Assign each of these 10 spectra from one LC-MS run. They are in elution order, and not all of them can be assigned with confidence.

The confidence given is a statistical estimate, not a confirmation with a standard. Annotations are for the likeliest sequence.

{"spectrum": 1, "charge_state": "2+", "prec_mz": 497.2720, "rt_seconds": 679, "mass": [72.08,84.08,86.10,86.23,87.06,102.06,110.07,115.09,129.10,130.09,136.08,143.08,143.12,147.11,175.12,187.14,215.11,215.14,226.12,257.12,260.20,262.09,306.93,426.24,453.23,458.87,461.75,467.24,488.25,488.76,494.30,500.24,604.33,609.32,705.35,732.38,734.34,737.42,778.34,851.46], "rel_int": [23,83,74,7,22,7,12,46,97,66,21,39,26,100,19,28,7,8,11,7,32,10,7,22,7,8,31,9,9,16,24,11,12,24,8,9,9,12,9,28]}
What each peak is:
mz,ion
84.08,imm(K-17)
86.10,imm(L/I)
87.06,imm(N)
115.09,a2
129.10,y1-18
130.09,y1-17
136.08,imm(Y)
143.08,b2
147.11,y1
257.12,b3
260.20,y2
426.24,y7^2+
461.75,y8^2+
488.76,p-17^2+
494.30,y4
500.24,b5
609.32,y5
734.34,b7
737.42,y6
851.46,y7
Putative IDs: {"AANKDYALK": "99%"}
Theoretical neutral mass: 992.5291 Da; Cleavages seen: 7 of 8; Residues the ladder does not order: Y6-A7

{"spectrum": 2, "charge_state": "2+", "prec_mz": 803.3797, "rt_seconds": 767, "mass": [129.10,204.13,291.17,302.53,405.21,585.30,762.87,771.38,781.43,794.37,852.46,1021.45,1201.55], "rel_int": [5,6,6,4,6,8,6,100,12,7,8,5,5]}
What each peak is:
mz,ion
129.10,y1-18
204.13,y2
291.17,y3
405.21,y4
585.30,b5
771.38,p-64^2+
781.43,b7
794.37,p-18^2+
852.46,b8
1021.45,y10
1201.55,b11
Putative IDs: {"IGREEPVASM(ox)DNSGK": "45%", "LGREEPVASM(ox)DNSGK": "45%"}

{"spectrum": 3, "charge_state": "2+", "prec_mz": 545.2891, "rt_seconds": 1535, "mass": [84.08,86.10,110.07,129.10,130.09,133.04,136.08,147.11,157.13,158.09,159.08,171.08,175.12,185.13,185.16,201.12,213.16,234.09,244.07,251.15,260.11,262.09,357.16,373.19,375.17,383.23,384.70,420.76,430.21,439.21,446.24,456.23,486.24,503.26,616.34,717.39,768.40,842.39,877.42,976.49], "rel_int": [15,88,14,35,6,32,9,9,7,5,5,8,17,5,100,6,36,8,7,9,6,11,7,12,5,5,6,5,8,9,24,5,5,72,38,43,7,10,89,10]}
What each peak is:
mz,ion
86.10,imm(L/I)
133.04,imm(C(cam))
158.09,y1-17
175.12,y1
185.16,a2
213.16,b2
234.09,int. C(cam)T-28
244.07,int. C(cam)T-18
260.11,int. VC(cam)
262.09,int. C(cam)T
357.16,int. C(cam)TL-18
373.19,b3
375.17,int. C(cam)TL
430.21,y8-18^2+
439.21,y8^2+
446.24,y4
456.23,b4-18
503.26,y5
616.34,y6
717.39,y7
877.42,y8
976.49,y9
Putative IDs: {"IVC(cam)TLGPSSR": "99%"}
Theoretical neutral mass: 1088.5648 Da; Cleavages seen: 7 of 9; Residues the ladder does not order: P7-S9

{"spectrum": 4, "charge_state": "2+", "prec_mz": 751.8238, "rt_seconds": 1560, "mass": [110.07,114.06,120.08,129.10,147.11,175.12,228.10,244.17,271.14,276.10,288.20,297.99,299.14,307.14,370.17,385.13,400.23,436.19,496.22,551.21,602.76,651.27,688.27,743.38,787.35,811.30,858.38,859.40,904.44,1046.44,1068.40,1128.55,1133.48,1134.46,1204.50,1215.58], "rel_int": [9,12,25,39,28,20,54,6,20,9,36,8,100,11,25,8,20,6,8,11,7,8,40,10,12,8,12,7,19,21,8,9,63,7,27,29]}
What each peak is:
mz,ion
110.07,imm(H)
114.06,b1
129.10,y1-18
147.11,y1
228.10,b2
271.14,a3
276.10,int. SGM
299.14,b3
307.14,y2
370.17,b4
436.19,y3
496.22,b6-18
551.21,y4
602.76,y11^2+
688.27,y5
787.35,y6
858.38,y7
1046.44,y9
1133.48,y10
1204.50,y11
Putative IDs: {"(ac)-ANAASGMAVHDEC(cam)K": "99%"}
Theoretical neutral mass: 1501.6290 Da; Cleavages seen: 12 of 13; Residues the ladder does not order: G6-M7

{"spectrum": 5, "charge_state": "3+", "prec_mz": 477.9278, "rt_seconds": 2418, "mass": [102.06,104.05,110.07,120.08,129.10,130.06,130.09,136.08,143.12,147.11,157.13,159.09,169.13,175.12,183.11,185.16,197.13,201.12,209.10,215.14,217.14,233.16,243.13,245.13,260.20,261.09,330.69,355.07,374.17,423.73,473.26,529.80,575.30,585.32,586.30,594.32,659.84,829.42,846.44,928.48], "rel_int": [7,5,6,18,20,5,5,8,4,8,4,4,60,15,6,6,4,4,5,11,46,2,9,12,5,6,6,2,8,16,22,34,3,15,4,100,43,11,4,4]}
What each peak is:
mz,ion
102.06,imm(E)
104.05,imm(M)
175.12,y1
215.14,int. EL-28
217.14,a2
243.13,int. EL
245.13,b2
261.09,int. ME
330.69,y5^2+
374.17,b3
423.73,y7^2+
473.26,y8^2+
529.80,y9^2+
585.32,y10-18^2+
594.32,y10^2+
659.84,y11^2+
829.42,y7-17
846.44,y7
928.48,y8-17
Putative IDs: {"LMELVGESERLR": "99%"}
Theoretical neutral mass: 1430.7551 Da; Cleavages seen: 7 of 11; Residues the ladder does not order: G6-E7, S8-L11

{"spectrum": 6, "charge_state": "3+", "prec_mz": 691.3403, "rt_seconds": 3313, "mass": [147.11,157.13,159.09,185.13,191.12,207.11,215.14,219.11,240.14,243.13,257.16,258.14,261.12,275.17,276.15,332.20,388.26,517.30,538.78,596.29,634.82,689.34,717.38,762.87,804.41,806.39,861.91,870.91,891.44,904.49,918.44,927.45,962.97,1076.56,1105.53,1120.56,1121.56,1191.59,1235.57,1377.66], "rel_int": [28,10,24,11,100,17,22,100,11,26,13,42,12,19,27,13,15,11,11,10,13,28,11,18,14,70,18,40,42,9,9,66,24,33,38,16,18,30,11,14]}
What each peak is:
mz,ion
147.11,y1
157.13,int. AL-28
159.09,imm(W)
185.13,int. AL
191.12,a2
215.14,int. LE-28
219.11,b2
243.13,int. LE
257.16,y2-18
258.14,y2-17
275.17,y2
332.20,b3
388.26,y3
517.30,y4
538.78,y10^2+
596.29,y11^2+
689.34,y12^2+
717.38,y6
762.87,y13^2+
804.41,y7
806.39,y14^2+
861.91,y15-18^2+
870.91,y15^2+
891.44,y8
918.44,y16-18^2+
927.45,y16^2+
962.97,y17^2+
1076.56,y10
1191.59,y11
1377.66,y12
Putative IDs: {"FALESFWDGKSSAEELQK": "99%"}
Theoretical neutral mass: 2070.9898 Da; Cleavages seen: 15 of 17; Residues the ladder does not order: G9-K10, A13-E14

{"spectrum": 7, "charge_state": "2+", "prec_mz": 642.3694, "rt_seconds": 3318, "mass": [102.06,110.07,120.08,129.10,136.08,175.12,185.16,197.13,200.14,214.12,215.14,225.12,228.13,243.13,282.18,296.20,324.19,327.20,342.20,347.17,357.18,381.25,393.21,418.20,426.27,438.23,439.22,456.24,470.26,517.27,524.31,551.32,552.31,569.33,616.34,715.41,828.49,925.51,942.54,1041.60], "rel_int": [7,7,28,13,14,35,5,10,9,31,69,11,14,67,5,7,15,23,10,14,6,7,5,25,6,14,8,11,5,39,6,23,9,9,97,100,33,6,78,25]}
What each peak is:
mz,ion
102.06,a1
175.12,y1
200.14,int. NL-28
214.12,int. VN
215.14,a2
225.12,b2-18
228.13,int. NL
243.13,b2
324.19,b3-18
327.20,int. LVN
342.20,b3
347.17,y3
418.20,y4
426.27,int. VNLV
438.23,b4-18
439.22,b4-17
456.24,b4
517.27,y5
551.32,b5-18
552.31,b5-17
569.33,b5
616.34,y6
715.41,y7
828.49,y8
925.51,y9-17
942.54,y9
1041.60,y10
Putative IDs: {"ELVNLVVVAGDR": "99%"}
Theoretical neutral mass: 1282.7245 Da; Cleavages seen: 9 of 11; Residues the ladder does not order: E1-L2, G10-D11

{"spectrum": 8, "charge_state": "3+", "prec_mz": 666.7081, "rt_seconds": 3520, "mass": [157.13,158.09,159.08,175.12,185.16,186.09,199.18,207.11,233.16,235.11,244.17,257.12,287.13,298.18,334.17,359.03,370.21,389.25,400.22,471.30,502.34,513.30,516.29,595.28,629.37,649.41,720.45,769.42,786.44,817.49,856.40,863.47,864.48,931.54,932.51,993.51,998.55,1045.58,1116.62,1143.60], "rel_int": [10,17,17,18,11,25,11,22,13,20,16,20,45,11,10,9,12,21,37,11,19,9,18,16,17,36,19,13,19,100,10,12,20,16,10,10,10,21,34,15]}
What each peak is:
mz,ion
158.09,y1-17
159.08,b2
175.12,y1
186.09,int. GQ
257.12,int. GQA
287.13,b3
370.21,int. IGQA
389.25,y3
400.22,b4
502.34,y4
513.30,b5
649.41,y5
720.45,y6
769.42,b8
817.49,y7
931.54,y8
1045.58,y9
1116.62,y10
Putative IDs: {"SAQLIGQAIANNPAFITLR": "99%"}
Theoretical neutral mass: 1997.1058 Da; Cleavages seen: 14 of 18; Residues the ladder does not order: S1-A2, G6-A8, T17-L18
Further peaks fit a co-eluting peptide: THNLEPYFESFINNLR, 3+, precursor 665.33. Ions: y4 516.29, b5 595.28, y5 629.37, y7 863.47

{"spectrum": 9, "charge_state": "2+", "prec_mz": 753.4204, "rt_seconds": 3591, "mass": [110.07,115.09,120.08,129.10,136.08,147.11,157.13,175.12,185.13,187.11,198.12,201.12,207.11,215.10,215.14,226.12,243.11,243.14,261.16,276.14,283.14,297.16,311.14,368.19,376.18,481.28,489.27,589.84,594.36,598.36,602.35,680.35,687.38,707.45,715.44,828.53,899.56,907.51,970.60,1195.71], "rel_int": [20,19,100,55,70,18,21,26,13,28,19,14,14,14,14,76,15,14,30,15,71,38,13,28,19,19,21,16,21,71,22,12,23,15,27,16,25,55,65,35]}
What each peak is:
mz,ion
120.08,imm(F)
129.10,y1-18
136.08,imm(Y)
147.11,y1
157.13,int. AL-28
185.13,int. AL
198.12,int. PQ-28
226.12,int. PQ
261.16,y2
283.14,a2
297.16,int. PQA
311.14,b2
368.19,int. PQAA
376.18,y3
481.28,int. PQAAL
489.27,y4
589.84,y11-17^2+
594.36,int. PQAALL
598.36,y11^2+
602.35,y5
715.44,y6
899.56,y8
970.60,y9
1195.71,y11
Putative IDs: {"YFPQAALLLLDNK": "99%"}
Theoretical neutral mass: 1504.8290 Da; Cleavages seen: 9 of 12; Residues the ladder does not order: Y1-F2, P3-Q4, A6-L7

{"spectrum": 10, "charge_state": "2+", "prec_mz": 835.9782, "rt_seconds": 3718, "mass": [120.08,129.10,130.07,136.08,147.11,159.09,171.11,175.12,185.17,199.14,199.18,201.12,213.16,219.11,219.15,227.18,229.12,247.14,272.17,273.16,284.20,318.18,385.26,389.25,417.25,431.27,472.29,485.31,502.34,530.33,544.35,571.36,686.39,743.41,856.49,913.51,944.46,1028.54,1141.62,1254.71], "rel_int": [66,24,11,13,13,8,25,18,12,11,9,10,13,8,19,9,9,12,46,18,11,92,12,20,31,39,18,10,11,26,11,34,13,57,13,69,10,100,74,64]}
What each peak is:
mz,ion
120.08,imm(F)
171.11,b2
175.12,y1
185.17,int. VL-28
199.18,int. LI-28
201.12,int. SL
213.16,int. VL
219.11,int. AF
219.15,int. FV-28
227.18,int. LI
229.12,int. ID
247.14,int. FV
272.17,y2
318.18,b3
385.26,y3
389.25,a4
417.25,b4
431.27,int. AFVL
472.29,y4
502.34,a5
530.33,b5
571.36,y5
686.39,y6
743.41,y7
856.49,y8
913.51,y9
1028.54,y10
1141.62,y11
1254.71,y12
Putative IDs: {"VAFVLIDGLGDVSLPR": "99%"}
Theoretical neutral mass: 1669.9403 Da; Cleavages seen: 14 of 15; Residues the ladder does not order: V1-A2

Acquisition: Protein cleavage by trypsin. The mass spectrometer used for acquisition was Q Exactive HF.